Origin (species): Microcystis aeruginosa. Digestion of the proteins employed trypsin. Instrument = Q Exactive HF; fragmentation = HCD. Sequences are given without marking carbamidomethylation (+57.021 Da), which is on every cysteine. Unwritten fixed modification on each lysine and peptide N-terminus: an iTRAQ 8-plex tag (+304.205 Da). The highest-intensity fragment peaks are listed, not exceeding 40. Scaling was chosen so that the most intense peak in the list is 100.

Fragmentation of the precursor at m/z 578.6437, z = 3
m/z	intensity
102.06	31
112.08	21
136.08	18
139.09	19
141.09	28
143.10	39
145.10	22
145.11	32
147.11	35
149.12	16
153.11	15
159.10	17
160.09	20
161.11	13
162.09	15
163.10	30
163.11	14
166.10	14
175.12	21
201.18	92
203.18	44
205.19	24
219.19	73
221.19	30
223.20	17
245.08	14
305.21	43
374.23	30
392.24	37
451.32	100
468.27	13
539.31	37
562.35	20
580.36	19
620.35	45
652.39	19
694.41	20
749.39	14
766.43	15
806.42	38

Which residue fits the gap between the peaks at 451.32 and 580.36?
The residue mass of glutamate (E) is 129.04, which matches the gap of 129.04.

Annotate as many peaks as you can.
y1 (451.32) | b3 (620.35) | whole tag (305.21) | b5 (806.42) | b1 (392.24) | E immonium (102.06) | y2-H2O (562.35) | y4 (694.41) | y2 (580.36) | b4 (749.39)

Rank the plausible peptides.
SLN(deam)EGFSGGEK
Estimated probability: 98%
Alternative assignments: n/a